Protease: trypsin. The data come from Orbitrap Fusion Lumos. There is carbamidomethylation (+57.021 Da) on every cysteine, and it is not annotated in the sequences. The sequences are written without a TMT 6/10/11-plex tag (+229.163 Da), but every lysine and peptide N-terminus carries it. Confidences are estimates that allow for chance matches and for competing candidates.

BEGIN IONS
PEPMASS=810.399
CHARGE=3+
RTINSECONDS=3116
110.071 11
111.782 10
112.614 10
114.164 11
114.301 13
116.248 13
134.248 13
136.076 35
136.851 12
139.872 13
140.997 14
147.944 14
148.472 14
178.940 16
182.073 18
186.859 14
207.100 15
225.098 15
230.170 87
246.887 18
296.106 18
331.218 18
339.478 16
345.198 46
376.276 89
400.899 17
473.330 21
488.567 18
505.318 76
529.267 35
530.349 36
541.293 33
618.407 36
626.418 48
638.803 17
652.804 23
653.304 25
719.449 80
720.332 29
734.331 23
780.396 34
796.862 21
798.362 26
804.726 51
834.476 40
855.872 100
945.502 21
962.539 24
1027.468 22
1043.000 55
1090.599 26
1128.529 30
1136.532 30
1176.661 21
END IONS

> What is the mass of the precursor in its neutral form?
By the relation M = (m/z − 1.00728) × 3, M is 2428.175 Da.

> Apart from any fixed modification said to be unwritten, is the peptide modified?
No, there is none to report.

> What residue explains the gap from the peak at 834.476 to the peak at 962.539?
The spacing comes out at 128.063. That corresponds to glutamine (Q), residue mass 128.059.

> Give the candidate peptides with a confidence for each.
DGRPLCESCYQDTLEK - 0.99

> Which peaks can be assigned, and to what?
376.276 is y(1), 505.318 is y(2), 618.407 is y(3), 719.449 is y(4), 834.476 is y(5), 962.539 is y(6), 1043.000 is y(15)²⁺, 345.198 is b(1), 529.267 is b(7)²⁺, 652.804 is b(9)²⁺, 734.331 is b(10)²⁺, 798.362 is b(11)²⁺, 855.872 is b(12)²⁺, 1027.468 is b(15)²⁺, 945.502 is y(6)-NH3, 541.293 is b(3)-NH3, 804.726 is precursor-NH3³⁺, 136.076 is imm Y, 230.170 is whole tag, 653.304 is b(9)²⁺ M+1

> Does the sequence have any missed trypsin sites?
No.

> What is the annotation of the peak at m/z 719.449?
The signal at m/z 719.449 is annotated y(4): the last 4 residues (TLEK), charge 1+.